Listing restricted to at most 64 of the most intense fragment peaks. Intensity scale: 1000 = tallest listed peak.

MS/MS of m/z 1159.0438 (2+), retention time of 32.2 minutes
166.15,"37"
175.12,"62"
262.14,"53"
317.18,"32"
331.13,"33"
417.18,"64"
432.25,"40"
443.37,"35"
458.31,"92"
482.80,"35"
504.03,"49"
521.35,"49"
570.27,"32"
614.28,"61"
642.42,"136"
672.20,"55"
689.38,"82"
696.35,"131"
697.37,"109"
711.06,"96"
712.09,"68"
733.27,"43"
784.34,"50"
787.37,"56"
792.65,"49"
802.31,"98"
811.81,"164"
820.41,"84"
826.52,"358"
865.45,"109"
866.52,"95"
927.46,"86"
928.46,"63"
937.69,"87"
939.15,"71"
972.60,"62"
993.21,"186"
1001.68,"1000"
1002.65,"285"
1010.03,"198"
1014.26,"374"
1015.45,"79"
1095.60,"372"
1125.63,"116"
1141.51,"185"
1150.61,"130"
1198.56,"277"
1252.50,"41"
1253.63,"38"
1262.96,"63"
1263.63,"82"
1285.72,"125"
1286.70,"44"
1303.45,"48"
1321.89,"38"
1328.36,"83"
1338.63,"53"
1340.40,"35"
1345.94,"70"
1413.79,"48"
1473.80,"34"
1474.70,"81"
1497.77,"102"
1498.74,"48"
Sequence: TSLDSQTSPDSPSSTPSPSPVSR, probability 99%
Mods: none; Formula: C94H153N27O41; Theoretical neutral mass: 2316.0717 Da; Mass error: +0.6 ppm; Share of listed intensity explained: 27%; Protein match: Rho guanine nucleotide exchange factor 15 (Arhgef15, Q5FWH6); Residues: 83-105; Neutral mass: 2316.073 Da; Order not fixed by the main ion series: T1-D4, S5-T7, P9-D10, S11-S13, P16-S17, P18-S19, P20-V21
Labelled peaks: 175.12 -> y1, 262.14 -> y2, 417.18 -> b4, 458.31 -> y4, 614.28 -> b6-H2O, 642.42 -> y6, 733.27 -> b7, 802.31 -> b8-H2O, 820.41 -> b8, 826.52 -> y8, 927.46 -> y9, 928.46 -> y9 13C, 1198.56 -> y12 or b12-H2O, 1285.72 -> y13, 1303.45 -> b13, 1473.80 -> b15-H2O, 1474.70 -> b15-NH3, 1497.77 -> y15, 1498.74 -> y15 13C

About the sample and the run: The origin of the sample is Mus musculus. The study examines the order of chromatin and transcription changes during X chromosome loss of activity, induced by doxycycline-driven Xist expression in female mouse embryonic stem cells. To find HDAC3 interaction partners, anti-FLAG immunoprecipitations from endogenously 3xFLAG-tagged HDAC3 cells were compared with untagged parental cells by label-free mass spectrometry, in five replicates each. Experimental condition: strain: TX1072 female embryonic stem cell line or derived clone; material: embryonic stem cell nuclear extract; extract: anti-FLAG immunoprecipitation, on-bead digest. Peptides were generated by digestion with trypsin. Mass spectrometer Orbitrap Fusion, fragmentation HCD. Expect fragment mass errors of up to 0.5 m/z.